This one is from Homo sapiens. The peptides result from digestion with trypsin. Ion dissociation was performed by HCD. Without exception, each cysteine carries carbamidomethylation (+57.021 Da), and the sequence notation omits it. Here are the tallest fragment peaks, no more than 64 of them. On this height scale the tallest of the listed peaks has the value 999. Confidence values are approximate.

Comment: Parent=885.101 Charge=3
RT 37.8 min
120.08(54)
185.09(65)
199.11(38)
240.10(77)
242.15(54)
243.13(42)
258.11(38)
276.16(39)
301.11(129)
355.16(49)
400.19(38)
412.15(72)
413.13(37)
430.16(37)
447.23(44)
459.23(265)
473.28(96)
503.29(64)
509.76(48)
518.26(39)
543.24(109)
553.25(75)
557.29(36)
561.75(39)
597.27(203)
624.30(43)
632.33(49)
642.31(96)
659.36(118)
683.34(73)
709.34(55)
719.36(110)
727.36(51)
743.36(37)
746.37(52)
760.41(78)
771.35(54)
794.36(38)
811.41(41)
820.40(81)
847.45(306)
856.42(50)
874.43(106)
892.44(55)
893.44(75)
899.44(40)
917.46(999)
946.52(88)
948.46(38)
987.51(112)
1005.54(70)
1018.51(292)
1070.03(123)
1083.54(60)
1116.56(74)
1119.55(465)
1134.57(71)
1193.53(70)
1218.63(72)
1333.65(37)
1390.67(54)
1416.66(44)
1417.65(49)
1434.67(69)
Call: LQSLDTSFLEQGDVTTPTSEQVEK at M+1
Posterior probability: 90%
Not ruled out: none
Molecular formula: C113H182N28O45 | Bond coverage: 16 of 23 | Species: Homo sapiens | Observed mass: 2652.281 Da (M+1 peak) | Residues the ladder does not order: L1-Q2, S3-D5, T6-F8, Q21-V22, E23-K24
Annotated peaks: 120.08 -> imm(F), 199.11 -> int. TP, 240.10 -> int. EQ-H2O, 242.15 -> b2, 243.13 -> int. LE, 258.11 -> int. EQ, 276.16 -> y2, 301.11 -> int. QGD, 400.19 -> int. QGDV, 430.16 -> int. EQGD, 459.23 -> y8++, 503.29 -> y4, 509.76 -> y9++, 518.26 -> int. FLEQ, 543.24 -> int. PTSEQ, 557.29 -> b5, 632.33 -> y5, 642.31 -> int. PTSEQV, 719.36 -> y6, 727.36 -> b7-H2O, 820.40 -> y7, 874.43 -> b8-H2O, 892.44 -> b8, 893.44 -> b8 iso1, 899.44 -> y8-H2O, 917.46 -> y8, 987.51 -> b9-H2O, 1005.54 -> b9, 1018.51 -> y9, 1116.56 -> b10-H2O, 1119.55 -> y10, 1134.57 -> b10, 1218.63 -> y11, 1333.65 -> y12, 1390.67 -> y13, 1416.66 -> b13-H2O, 1417.65 -> b13-NH3, 1434.67 -> b13